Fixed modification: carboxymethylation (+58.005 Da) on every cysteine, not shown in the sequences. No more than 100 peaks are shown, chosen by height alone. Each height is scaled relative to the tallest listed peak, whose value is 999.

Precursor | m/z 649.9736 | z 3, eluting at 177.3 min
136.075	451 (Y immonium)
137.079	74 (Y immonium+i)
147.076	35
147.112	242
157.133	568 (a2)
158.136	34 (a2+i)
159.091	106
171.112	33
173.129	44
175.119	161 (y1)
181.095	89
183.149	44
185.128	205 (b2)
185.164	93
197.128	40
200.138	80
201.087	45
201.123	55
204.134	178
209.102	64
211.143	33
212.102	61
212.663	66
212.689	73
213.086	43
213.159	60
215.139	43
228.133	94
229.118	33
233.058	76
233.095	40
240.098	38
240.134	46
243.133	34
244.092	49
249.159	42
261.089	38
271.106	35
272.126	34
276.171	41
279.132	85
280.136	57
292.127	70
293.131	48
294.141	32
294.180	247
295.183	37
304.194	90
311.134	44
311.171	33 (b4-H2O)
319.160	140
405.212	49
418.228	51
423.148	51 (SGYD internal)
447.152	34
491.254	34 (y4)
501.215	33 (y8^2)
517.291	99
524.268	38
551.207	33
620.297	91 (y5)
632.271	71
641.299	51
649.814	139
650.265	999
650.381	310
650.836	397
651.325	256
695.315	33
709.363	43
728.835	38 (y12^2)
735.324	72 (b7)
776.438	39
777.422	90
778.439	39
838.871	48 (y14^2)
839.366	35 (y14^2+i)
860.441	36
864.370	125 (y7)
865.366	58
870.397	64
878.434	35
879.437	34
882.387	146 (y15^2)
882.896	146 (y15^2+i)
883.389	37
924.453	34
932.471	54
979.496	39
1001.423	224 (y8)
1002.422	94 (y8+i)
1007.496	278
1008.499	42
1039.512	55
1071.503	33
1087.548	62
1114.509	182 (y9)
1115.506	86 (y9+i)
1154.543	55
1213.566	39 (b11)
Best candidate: ALSGYDQVLHEDETTNR
Certainty: 0.99
Alternative assignments: none
Modifications: none
Molecular formula: C81H126N24O32
Calculated monoisotopic mass: 1946.8970 Da
Precursor mass error: +1.0 ppm
Share of listed intensity explained: 31%
Backbone bonds with an ion: 11 of 16
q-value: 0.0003
Peptide ends: one end was not made by the enzyme
Stretches of unproven order: A1-L2, G4-Y5, D6-Q7, T14-N16

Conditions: Species in the dataset: Callithrix jacchus and Mus musculus. The study tracks how the protein composition of the postsynaptic density changes during brain development in mice (2 to 12 weeks) and common marmosets (0 to 24 months) using label-free proteomics of purified postsynaptic density fractions. This dataset holds a single marmoset brain run, so it supports no within-dataset comparison. Conditions of this sample: health: normal; time: adult; extract: postsynaptic density fraction. The enzyme used for digestion was trypsin. Spectra were recorded on Q Exactive HF-X using HCD fragmentation.